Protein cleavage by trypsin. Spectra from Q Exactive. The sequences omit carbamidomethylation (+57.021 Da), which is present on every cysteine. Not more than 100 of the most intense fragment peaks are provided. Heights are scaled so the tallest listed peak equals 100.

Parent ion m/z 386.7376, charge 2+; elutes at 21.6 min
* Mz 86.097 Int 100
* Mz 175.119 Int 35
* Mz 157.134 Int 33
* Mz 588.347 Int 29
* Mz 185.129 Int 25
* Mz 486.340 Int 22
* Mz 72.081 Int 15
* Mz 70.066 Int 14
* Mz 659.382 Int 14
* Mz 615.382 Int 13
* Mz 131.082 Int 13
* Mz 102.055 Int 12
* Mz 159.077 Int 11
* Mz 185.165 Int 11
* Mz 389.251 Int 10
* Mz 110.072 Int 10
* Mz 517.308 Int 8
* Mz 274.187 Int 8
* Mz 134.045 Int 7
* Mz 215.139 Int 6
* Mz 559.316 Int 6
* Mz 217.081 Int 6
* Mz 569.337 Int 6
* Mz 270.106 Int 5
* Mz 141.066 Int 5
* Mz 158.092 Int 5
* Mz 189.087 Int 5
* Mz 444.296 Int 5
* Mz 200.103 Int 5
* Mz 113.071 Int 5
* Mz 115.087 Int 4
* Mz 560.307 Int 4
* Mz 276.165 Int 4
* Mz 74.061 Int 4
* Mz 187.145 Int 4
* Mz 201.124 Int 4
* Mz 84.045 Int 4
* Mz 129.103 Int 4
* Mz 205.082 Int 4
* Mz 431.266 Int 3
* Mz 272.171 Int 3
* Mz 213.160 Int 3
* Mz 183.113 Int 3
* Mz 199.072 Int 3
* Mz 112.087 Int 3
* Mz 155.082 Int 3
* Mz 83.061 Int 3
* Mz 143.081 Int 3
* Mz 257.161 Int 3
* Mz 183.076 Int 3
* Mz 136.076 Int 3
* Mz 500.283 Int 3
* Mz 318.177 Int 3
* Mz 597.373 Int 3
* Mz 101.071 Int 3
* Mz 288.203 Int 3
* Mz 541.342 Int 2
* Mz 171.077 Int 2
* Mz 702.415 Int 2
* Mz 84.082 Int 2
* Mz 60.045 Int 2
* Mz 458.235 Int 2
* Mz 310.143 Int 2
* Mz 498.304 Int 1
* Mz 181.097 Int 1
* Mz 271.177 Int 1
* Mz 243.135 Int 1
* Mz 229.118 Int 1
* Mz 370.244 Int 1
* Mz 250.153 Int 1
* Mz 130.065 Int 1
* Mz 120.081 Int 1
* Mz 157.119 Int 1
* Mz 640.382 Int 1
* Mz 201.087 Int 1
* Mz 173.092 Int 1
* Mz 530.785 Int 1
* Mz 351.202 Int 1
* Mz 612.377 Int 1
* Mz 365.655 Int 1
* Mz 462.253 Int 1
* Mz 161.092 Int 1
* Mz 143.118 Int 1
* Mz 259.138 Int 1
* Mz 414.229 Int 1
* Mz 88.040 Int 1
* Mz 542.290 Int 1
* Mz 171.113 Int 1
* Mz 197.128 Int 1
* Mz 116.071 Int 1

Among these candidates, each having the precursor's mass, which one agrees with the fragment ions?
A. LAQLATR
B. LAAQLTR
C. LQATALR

B
Matches (b and y ions) = 5 for A, 7 for B and 4 for C.

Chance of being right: 95%
Annotated peaks: 175.119 y1 +R, 276.165 y2 +T, 389.251 y3 +L, 517.308 y4 +Q, 588.347 y5 +A, 659.382 y6 +A, 185.129 b2 +LA, 158.092 y1-NH3, 259.138 y2-NH3, 500.283 y4-NH3, 250.153 y4-H2O++, 157.134 a2, 115.087 internal AA-CO, 143.081 internal AA, 187.145 internal LT-CO, 197.128 internal LT-H2O, 200.103 internal AQ, 215.139 internal LT, 74.061 imm T, 84.045 imm Q-NH3, 86.097 imm L/I, 101.071 imm Q, 112.087 imm R-NH3